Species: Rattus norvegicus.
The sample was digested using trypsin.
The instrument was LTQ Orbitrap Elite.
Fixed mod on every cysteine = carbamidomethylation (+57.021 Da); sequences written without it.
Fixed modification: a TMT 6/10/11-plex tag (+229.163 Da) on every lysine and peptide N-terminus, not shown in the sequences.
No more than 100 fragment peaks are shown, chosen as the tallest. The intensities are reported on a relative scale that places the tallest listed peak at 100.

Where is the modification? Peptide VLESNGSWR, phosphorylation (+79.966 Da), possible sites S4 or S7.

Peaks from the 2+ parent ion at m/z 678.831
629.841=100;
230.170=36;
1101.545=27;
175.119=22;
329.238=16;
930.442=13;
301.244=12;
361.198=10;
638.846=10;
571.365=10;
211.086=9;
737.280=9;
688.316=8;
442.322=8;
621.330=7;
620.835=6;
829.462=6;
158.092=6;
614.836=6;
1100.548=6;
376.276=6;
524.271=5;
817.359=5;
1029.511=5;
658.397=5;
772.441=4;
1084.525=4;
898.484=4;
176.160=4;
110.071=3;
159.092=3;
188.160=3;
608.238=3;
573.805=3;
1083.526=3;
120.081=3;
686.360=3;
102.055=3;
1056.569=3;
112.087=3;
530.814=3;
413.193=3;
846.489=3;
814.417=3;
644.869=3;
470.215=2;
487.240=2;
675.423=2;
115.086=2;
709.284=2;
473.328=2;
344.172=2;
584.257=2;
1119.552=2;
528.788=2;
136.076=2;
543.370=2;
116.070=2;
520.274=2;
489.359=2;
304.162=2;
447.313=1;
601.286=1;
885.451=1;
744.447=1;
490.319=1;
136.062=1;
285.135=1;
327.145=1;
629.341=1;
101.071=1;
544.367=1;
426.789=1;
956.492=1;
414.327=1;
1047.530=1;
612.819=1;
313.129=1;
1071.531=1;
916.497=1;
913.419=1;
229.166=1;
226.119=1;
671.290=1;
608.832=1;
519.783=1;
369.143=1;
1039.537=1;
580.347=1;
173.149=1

Position of the modification: S7. Written out: VLESNGS[Phospho]WR. Evidence: b4 at 658.397, b5 at 772.441 and b6 at 829.462. Fits S7. Does not fit S4.

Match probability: 99%
Peaks accounted for: 102.055 imm(E), 112.087 imm(R-17), 158.092 y1-17, 159.092 imm(W), 175.119 y1, 230.170 cleaved tag, 301.244 a1, 329.238 b1, 344.172 y2-17, 361.198 y2, 414.327 a2, 442.322 b2, 487.240 y4-98, 543.370 a3, 571.365 b3, 601.286 y5-98, 629.841 prec-98^2, 658.397 b4, 688.316 y6-98, 744.447 a5, 772.441 b5, 817.359 y7-98, 829.462 b6, 898.484 b7-98, 930.442 y8-98